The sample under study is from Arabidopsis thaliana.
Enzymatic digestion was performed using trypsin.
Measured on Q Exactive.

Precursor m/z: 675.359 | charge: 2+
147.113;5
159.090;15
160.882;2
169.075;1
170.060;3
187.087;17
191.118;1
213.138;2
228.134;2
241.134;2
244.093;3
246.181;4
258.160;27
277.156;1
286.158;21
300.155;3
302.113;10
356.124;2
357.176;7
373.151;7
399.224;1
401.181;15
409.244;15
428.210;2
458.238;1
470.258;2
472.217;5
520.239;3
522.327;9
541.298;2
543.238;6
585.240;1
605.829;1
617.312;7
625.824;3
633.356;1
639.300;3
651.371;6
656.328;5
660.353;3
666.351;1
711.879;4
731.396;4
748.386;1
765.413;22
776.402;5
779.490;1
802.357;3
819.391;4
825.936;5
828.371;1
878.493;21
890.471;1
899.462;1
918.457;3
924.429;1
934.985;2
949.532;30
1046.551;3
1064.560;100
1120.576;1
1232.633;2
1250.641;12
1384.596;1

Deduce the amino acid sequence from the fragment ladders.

Since the precursor at m/z 675.359 has charge 2+, its neutral mass is 1348.703 Da.

y series, C-terminal end first, starting from the mass of water plus a proton (19.018):
y1 147.113: +128.095 = K
y2 246.181: +99.068 = V
y3 409.244: +163.063 = Y
y4 522.327: +113.083 = L/I
y5 651.371: +129.044 = E
y6 765.413: +114.042 = N
y7 878.493: +113.080 = L/I
y8 949.532: +71.039 = A
y9 1064.560: +115.028 = D
y10 1250.641: +186.081 = W
Delta mass, final y ion to intact peptide (MH+): 99.07 = V

For the b series, read from the N-terminus and start from a proton (1.007):
b ion 401.181: +400.174 = a stretch that the mass alone does not identify
b ion 472.217: +71.036 = A

Match = VWDALNELYVK, mass (calc.) = 1348.703 Da. These steps cannot tell L from I.

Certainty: high, 99%
Explained peaks: {"y(1)": 147.113, "immonium W": 159.090, "int LN": 228.134, "int NE": 244.093, "y(2)": 246.181, "a(2)": 258.160, "int LY": 277.156, "int DAL": 300.155, "int WD": 302.113, "int LNE": 357.176, "int WDA": 373.151, "b(3)": 401.181, "y(3)": 409.244, "int ALNE": 428.210, "int LNEL": 470.258, "b(4)": 472.217, "int NELY": 520.239, "y(4)": 522.327, "y(10)-NH3²⁺": 617.312, "y(10)²⁺": 625.824, "y(5)-H2O": 633.356, "y(5)": 651.371, "precursor-H2O²⁺": 666.351, "y(6)-NH3": 748.386, "y(6)": 765.413, "y(7)": 878.493, "y(8)": 949.532, "y(9)-H2O": 1046.551, "y(9)": 1064.560, "y(10)-H2O": 1232.633, "y(10)": 1250.641}